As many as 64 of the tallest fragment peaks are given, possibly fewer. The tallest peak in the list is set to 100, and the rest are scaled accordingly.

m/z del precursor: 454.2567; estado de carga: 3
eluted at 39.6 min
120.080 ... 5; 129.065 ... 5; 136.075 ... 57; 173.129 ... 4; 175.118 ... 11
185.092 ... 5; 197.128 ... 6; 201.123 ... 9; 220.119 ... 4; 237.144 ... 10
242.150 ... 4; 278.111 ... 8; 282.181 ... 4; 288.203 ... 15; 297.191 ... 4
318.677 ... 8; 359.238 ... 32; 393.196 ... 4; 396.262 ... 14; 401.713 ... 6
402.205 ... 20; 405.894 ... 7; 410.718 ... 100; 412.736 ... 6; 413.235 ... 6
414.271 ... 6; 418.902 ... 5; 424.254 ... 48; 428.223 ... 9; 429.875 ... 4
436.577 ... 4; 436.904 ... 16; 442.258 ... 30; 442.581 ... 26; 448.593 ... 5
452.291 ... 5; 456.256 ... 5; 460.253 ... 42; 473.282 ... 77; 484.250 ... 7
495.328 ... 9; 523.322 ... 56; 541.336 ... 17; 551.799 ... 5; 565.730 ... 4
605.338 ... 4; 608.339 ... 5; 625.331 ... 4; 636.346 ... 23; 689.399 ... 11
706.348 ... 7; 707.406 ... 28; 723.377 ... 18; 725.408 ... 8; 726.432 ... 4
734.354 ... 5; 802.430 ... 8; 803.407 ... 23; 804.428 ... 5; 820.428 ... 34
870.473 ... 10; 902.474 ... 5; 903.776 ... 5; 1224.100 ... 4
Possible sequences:
1. AGLTVVPSYNALR	99%
PTMs: none; Molecular formula: C61H101N17O18; Calculated mass: 1359.7510 Da; Cleavages seen: 10 of 12; Neutral mass: 1359.748 Da; Residues whose order the peaks leave open: A1-G2, T4-V5
Ion assignments:
  175.118 y1
  288.203 y2
  359.238 y3
  473.282 y4
  237.144 y4(2+)
  636.346 y5
  318.677 y5(2+)
  723.377 y6
  820.428 y7
  410.718 y7(2+)
  460.253 y8(2+)
  129.065 b2
  242.150 b3
  442.258 b5
  541.336 b6
  725.408 b8
  456.256 y4-NH3
  706.348 y6-NH3
  802.430 y7-H2O
  803.407 y7-NH3
  401.713 y7-H2O(2+)
  402.205 y7-NH3(2+)
  902.474 y8-NH3
  551.799 y10-NH3(2+)
  608.339 y11-NH3(2+)
  424.254 b5-H2O
  523.322 b6-H2O
  707.406 b8-H2O
  870.473 b9-H2O
  414.271 a5
  173.129 int. TV-CO
  185.092 int. PS
  197.128 int. VP
  201.123 int. TV
  278.111 int. YN
  136.075 Y immonium

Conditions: Conditions of this sample: run type: standard. Fragmented using HCD. The peptides are synthetic standards.